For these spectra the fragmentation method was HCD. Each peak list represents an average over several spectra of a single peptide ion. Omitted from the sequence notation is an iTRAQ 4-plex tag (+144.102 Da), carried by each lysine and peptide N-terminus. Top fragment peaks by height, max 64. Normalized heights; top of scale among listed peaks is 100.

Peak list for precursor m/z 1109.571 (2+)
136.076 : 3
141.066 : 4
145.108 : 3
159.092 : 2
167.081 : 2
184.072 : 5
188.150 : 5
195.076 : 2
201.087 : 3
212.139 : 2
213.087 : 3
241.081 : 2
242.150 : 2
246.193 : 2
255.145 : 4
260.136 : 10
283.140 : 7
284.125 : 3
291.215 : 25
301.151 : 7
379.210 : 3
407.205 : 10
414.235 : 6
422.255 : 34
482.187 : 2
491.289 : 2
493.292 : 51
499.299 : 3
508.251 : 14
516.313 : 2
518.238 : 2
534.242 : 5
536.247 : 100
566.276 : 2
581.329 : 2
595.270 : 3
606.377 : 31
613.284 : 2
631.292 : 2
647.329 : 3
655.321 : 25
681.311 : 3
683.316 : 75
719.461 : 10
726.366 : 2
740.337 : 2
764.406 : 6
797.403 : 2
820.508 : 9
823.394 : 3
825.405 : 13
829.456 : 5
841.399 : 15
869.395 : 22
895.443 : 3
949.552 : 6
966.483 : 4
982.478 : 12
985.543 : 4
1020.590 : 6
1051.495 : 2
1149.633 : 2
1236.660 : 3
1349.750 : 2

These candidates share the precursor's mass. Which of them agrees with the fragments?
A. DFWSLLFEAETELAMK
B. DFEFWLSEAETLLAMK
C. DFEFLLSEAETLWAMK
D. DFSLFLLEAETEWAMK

It is B, DFEFWLSEAETLLAMK. The number of matched b and y ions is 6 for A, 17 for B, 8 for C and 5 for D.

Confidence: very high, 99%
Peak annotations: 536.247 -> b3 | 683.316 -> b4 | 493.292 -> y3 | 422.255 -> y2 | 606.377 -> y4 | 291.215 -> y1 | 655.321 -> a4 | 869.395 -> b5 | 841.399 -> a5 | 508.251 -> a3 | 982.478 -> b6 | 719.461 -> y5 | 260.136 -> b1 | 407.205 -> b2 | 820.508 -> y6 | 1020.590 -> y8 | 949.552 -> y7 | 1236.660 -> y10 | 201.087 -> int. EA | 145.108 -> cleaved tag | 379.210 -> a2 | 159.092 -> imm W | 518.238 -> b3-H2O | 1051.495 -> b7-H2O | 1349.750 -> y11 | 1149.633 -> y9